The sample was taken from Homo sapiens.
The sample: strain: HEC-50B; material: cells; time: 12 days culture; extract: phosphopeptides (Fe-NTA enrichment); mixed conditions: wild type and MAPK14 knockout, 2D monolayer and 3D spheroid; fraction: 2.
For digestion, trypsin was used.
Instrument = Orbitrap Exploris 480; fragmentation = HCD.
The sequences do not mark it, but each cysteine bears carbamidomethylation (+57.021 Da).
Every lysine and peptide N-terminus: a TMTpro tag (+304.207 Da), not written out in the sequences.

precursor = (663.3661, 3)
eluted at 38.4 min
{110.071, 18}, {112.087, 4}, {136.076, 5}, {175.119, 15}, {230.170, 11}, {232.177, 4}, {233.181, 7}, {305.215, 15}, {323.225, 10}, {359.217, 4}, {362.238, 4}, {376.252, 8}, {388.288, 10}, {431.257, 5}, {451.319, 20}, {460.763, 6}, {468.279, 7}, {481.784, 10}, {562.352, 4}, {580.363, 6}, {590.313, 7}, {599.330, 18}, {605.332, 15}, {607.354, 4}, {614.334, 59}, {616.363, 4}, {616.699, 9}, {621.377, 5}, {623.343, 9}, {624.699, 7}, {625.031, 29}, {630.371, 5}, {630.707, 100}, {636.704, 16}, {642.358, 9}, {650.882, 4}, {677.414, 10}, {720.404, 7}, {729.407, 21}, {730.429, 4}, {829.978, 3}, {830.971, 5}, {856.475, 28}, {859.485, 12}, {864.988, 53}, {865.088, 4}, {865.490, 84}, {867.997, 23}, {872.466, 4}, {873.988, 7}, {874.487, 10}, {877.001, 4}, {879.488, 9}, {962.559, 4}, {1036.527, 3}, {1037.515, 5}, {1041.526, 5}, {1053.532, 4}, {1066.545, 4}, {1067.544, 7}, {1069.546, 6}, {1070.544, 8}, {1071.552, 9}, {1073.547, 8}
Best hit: GS(ph)LRVEERPEK, probability 99%
Chemical formula: C70[13C]14H145N20[15N]4O28P; Precursor mass error: +0.8 ppm; Share of listed intensity explained: 24%; Backbone bonds with an ion: 6 of 10; Taxon: Homo sapiens; Precursor neutral mass: 1987.076 Da
Peak annotations: 112.087 immonium R-NH3; 305.215 cleaved tag; 362.238 b1; 431.257 b2-H3PO4; 451.319 y1; 481.784 y5^2; 562.352 y2-H2O; 580.363 y2; 607.354 b8-H3PO4^2; 630.707 precursor-H3PO4^3; 677.414 y3; 720.404 b10-H3PO4^2; 730.429 y9^2; 962.559 y5